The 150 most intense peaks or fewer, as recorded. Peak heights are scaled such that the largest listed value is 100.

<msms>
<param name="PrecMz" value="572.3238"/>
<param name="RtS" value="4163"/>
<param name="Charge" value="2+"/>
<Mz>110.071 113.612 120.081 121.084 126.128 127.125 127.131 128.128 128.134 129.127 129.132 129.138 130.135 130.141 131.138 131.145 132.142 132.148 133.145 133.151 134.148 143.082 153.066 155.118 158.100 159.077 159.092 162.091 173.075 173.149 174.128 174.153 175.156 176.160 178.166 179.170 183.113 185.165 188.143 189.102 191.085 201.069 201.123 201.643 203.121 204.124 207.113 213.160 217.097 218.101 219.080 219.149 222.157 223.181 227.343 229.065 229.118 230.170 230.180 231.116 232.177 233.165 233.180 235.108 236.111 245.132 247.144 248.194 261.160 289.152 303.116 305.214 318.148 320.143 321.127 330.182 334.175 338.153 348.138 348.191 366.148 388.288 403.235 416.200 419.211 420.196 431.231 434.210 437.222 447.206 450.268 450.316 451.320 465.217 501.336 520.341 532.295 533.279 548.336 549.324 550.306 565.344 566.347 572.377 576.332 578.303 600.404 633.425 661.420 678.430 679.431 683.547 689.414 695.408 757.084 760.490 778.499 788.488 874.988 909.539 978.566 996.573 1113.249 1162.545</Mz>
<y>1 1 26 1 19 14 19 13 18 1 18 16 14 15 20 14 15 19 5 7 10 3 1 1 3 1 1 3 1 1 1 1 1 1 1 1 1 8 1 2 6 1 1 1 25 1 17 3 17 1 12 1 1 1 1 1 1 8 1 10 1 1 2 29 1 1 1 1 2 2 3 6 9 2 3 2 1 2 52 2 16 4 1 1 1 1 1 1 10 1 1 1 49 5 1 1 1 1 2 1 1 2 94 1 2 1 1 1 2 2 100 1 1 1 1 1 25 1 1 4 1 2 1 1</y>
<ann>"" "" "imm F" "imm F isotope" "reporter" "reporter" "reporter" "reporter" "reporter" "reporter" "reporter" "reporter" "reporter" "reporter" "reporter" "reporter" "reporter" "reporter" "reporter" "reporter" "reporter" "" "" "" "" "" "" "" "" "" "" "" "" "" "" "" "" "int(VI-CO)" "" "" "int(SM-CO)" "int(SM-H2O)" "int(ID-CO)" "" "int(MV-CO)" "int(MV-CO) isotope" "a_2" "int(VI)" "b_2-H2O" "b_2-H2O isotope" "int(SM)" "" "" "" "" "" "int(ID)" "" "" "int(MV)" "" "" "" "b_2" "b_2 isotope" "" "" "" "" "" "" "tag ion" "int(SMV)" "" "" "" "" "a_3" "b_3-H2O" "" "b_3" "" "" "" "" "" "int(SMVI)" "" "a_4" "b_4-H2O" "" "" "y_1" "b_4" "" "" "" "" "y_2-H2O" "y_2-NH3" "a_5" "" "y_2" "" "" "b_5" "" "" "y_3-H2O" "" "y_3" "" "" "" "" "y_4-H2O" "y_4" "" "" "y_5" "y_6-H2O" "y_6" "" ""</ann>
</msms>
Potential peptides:
* FSMVIDK(+304.21) (secure)
Modified residues: a TMTpro tag on K7
Elemental formula: C46[13C]7H87N9[15N]2O14S
Calculated mass: 1142.6330 Da
Precursor error: +0.0 ppm
Intensity explained: 92%
Bond coverage: 6 of 6
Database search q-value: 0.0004
Taxon: Rattus norvegicus

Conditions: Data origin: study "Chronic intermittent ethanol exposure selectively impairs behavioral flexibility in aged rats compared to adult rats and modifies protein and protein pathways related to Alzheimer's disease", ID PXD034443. Organism(s): Rattus norvegicus. Proteolytic enzyme: trypsin. Instrument | Q Exactive HF.